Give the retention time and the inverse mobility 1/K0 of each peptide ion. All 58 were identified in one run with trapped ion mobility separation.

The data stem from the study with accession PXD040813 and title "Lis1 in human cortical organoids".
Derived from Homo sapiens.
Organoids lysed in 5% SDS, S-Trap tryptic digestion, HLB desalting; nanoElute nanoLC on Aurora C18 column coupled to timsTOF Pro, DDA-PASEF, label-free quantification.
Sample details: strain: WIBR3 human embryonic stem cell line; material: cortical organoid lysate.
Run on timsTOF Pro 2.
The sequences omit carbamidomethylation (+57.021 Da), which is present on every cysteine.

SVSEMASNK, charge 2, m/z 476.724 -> 1/K0 0.781, RT 6.5 min
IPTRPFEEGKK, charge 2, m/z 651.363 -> 1/K0 0.907, RT 11.7 min
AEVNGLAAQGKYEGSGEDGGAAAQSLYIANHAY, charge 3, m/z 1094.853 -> 1/K0 1.039, RT 53.4 min
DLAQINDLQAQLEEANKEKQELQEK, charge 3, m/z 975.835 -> 1/K0 1.013, RT 58.8 min
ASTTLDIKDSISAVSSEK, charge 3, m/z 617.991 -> 1/K0 0.880, RT 47.9 min
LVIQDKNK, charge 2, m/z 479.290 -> 1/K0 0.808, RT 6.0 min
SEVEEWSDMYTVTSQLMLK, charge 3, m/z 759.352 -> 1/K0 0.947, RT 85.9 min
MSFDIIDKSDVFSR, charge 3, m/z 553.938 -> 1/K0 0.783, RT 62.3 min
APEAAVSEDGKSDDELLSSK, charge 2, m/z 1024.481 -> 1/K0 1.172, RT 31.3 min
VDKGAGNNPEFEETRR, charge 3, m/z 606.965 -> 1/K0 0.839, RT 10.1 min
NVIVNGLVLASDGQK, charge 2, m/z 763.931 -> 1/K0 1.057, RT 54.3 min
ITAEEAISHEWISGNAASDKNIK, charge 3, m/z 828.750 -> 1/K0 1.008, RT 48.0 min
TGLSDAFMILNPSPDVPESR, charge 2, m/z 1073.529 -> 1/K0 1.164, RT 77.1 min
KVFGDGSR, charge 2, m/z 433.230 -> 1/K0 0.781, RT 3.9 min
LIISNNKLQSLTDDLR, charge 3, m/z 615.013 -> 1/K0 0.824, RT 57.0 min
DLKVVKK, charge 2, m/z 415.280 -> 1/K0 0.745, RT 3.9 min
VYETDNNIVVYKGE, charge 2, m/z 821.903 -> 1/K0 1.030, RT 39.9 min
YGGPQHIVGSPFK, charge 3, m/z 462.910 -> 1/K0 0.801, RT 33.5 min
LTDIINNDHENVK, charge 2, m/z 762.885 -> 1/K0 0.983, RT 24.8 min
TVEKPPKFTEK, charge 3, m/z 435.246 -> 1/K0 0.735, RT 10.4 min
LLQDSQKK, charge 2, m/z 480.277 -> 1/K0 0.814, RT 2.2 min
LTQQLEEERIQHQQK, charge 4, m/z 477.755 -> 1/K0 0.733, RT 14.9 min
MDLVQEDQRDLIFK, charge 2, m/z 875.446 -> 1/K0 1.076, RT 54.5 min
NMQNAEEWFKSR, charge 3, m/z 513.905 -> 1/K0 0.778, RT 38.4 min
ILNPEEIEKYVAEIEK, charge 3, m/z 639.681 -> 1/K0 0.866, RT 77.9 min
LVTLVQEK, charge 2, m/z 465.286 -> 1/K0 0.792, RT 27.2 min
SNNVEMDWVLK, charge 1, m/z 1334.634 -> 1/K0 1.532, RT 55.5 min
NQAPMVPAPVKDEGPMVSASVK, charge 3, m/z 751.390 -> 1/K0 0.903, RT 46.6 min
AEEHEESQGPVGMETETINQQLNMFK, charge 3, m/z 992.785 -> 1/K0 0.994, RT 63.7 min
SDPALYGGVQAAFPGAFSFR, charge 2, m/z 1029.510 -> 1/K0 1.144, RT 77.0 min
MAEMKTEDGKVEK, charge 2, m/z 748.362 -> 1/K0 0.994, RT 7.8 min
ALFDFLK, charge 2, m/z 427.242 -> 1/K0 0.754, RT 67.7 min
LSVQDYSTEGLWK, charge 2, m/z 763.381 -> 1/K0 0.979, RT 56.4 min
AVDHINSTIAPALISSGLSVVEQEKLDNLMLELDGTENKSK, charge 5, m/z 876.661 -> 1/K0 1.078, RT 97.2 min
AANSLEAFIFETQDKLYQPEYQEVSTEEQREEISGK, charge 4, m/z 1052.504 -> 1/K0 1.019, RT 76.0 min
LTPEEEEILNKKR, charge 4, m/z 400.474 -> 1/K0 0.687, RT 22.2 min
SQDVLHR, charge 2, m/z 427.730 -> 1/K0 0.734, RT 4.4 min
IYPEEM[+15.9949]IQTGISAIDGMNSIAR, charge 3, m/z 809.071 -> 1/K0 0.886, RT 91.8 min
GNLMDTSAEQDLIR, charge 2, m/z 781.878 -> 1/K0 0.999, RT 52.0 min
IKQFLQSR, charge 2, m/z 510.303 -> 1/K0 0.839, RT 14.3 min
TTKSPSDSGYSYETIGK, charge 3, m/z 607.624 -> 1/K0 0.869, RT 23.2 min
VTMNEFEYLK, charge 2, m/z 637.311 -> 1/K0 0.933, RT 52.2 min
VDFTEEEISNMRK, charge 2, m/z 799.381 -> 1/K0 1.006, RT 38.8 min
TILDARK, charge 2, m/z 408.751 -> 1/K0 0.764, RT 8.2 min
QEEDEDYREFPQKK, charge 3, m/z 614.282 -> 1/K0 0.821, RT 15.3 min
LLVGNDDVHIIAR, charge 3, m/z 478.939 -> 1/K0 0.761, RT 46.4 min
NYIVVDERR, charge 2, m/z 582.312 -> 1/K0 0.884, RT 18.6 min
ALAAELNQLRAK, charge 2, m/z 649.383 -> 1/K0 0.961, RT 35.0 min
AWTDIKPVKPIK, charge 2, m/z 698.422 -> 1/K0 0.941, RT 32.9 min
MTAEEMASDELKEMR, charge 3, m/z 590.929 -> 1/K0 0.856, RT 52.0 min
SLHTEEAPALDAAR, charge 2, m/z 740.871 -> 1/K0 0.938, RT 25.0 min
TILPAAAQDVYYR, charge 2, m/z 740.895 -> 1/K0 0.986, RT 51.5 min
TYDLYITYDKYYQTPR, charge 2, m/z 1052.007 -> 1/K0 1.192, RT 54.4 min
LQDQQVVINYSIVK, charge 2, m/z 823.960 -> 1/K0 1.029, RT 53.0 min
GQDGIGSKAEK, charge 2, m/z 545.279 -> 1/K0 0.861, RT 2.5 min
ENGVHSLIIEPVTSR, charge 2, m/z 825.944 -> 1/K0 1.014, RT 43.3 min
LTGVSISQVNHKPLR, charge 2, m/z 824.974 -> 1/K0 1.088, RT 27.3 min
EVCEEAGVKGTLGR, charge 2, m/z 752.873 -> 1/K0 0.976, RT 20.1 min